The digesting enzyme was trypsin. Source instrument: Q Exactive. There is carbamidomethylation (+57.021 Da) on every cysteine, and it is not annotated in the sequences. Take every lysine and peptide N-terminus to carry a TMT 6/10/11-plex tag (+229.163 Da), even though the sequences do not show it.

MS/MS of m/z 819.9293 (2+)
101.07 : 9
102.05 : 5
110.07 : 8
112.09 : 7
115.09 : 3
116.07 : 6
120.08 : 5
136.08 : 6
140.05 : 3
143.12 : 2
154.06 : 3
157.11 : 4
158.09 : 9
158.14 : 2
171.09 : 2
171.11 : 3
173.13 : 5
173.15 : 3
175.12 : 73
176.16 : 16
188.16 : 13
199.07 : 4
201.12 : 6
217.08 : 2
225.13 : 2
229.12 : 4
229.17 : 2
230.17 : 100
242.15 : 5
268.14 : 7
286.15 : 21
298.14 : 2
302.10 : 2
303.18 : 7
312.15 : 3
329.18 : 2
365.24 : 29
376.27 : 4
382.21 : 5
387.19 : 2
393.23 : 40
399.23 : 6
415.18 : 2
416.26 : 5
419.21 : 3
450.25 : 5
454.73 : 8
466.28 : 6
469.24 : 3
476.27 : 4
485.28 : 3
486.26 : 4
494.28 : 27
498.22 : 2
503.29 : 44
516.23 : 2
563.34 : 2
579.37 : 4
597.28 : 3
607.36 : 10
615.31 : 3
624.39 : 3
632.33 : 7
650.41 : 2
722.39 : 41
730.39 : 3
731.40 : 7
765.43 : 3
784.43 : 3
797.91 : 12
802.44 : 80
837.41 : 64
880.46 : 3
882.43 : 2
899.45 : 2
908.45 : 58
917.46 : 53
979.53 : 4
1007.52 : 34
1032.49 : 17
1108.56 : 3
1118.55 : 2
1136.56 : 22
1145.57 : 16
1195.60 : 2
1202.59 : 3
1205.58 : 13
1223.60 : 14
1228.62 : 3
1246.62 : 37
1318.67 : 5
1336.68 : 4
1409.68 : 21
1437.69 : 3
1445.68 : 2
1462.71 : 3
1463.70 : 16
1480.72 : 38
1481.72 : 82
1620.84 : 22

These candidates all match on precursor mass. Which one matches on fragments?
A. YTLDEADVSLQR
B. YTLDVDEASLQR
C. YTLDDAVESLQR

C; YTLDDAVESLQR. Matching the b and y ions to the spectrum gives 15 for A, 15 for B and 21 for C.

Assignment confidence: 99%
Marked peaks:
mz,ion
175.12,y1+
303.18,y2+
416.26,y3+
503.29,y4+
632.33,y5+
731.40,y6+
802.44,y7+
917.46,y8+
1032.49,y9+
1145.57,y10+
1246.62,y11+
393.23,b1+
494.28,b2+
607.36,b3+
722.39,b4+
837.41,b5+
908.45,b6+
1007.52,b7+
1136.56,b8+
1223.60,b9+
1336.68,b10+
157.11,y1-H2O+
158.09,y1-NH3+
286.15,y2-NH3+
399.23,y3-NH3+
485.28,y4-H2O+
486.26,y4-NH3+
615.31,y5-NH3+
784.43,y7-H2O+
899.45,y8-H2O+
1228.62,y11-H2O+
476.27,b2-H2O+
1118.55,b8-H2O+
1205.58,b9-H2O+
1318.67,b10-H2O+
365.24,a1+
466.28,a2+
579.37,a3+
880.46,a6+
979.53,a7+
1108.56,a8+
1195.60,a9+
143.12,int(AV-CO)
171.11,int(AV)
173.13,int(SL-CO)
199.07,int(ES-H2O)
201.12,int(SL)
217.08,int(ES)
229.12,int(LD)
242.15,int(LQ)
302.10,int(DDA)
329.18,int(SLQ)
387.19,int(AVES)
415.18,int(LDDA)
101.07,Q immonium
102.05,E immonium
112.09,R-NH3 immonium
136.08,Y immonium
230.17,tag ion